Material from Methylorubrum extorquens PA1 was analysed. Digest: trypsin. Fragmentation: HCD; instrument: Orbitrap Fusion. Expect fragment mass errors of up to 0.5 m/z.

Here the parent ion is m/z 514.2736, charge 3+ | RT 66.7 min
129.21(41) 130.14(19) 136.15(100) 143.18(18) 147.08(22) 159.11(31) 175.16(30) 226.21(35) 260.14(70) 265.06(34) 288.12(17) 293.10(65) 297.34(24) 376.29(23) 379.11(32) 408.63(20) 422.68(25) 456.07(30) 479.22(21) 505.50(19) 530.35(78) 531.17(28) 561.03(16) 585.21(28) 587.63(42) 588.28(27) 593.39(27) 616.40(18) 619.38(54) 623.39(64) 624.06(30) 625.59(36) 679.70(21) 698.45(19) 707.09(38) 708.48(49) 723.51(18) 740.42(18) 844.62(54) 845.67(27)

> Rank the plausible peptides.
1) GAYEYLPKPFDLK	0.99

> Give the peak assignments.
147.08 = y1; 260.14 = y2; 619.38 = y5; 844.62 = y7; 422.68 = y7 2+; 479.22 = y8 2+; 561.03 = y9 2+; 625.59 = y10 2+; 707.09 = y11 2+; 616.40 = y10-H2O 2+; 129.21 = b2 or y1-H2O; 136.15 = imm. Y; 845.67 = y7 isotope